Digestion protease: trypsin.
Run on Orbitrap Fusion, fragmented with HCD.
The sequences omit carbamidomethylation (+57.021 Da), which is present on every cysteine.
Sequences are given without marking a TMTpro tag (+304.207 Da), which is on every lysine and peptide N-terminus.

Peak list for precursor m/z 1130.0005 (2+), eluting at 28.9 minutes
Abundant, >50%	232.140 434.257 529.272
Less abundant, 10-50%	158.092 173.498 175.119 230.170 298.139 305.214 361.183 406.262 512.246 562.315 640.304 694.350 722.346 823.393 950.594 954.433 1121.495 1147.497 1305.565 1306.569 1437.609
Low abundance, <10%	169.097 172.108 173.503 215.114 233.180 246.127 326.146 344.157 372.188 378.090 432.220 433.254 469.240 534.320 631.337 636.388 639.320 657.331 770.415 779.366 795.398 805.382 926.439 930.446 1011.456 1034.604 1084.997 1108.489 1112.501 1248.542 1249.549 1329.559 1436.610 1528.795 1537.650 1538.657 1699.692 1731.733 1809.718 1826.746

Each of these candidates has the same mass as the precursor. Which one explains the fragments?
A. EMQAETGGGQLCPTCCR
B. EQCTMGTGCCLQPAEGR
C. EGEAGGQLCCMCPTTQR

B, that is, EQCTMGTGCCLQPAEGR. A count of matched b and y ions gives 2 for A, 21 for B and 2 for C.

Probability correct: 99%
Ion assignments:
y1	175.119
y2	232.140
y3	361.183
y4	432.220
y5	529.272
y6	657.331
y7	770.415
y8	930.446
y10	1147.497
y11	1248.542
y12	1305.565
y13	1436.610
y14	1537.650
b1	434.257
b2	562.315
b3	722.346
b4	823.393
b5	954.433
b6	1011.456
b7	1112.501
b9	1329.559
y1-NH3	158.092
y2-NH3	215.114
y3-NH3	344.157
y5-NH3	512.246
y6-H2O	639.320
y6-NH3	640.304
b4-H2O	805.382
a1	406.262
a2	534.320
a3	694.350
a4	795.398
a5	926.439
precursor-NH3++	1121.495
internal PA	169.097
internal PAE	298.139
internal GCC	378.090
whole tag	305.214
y11 isotope	1249.549
y12 isotope	1306.569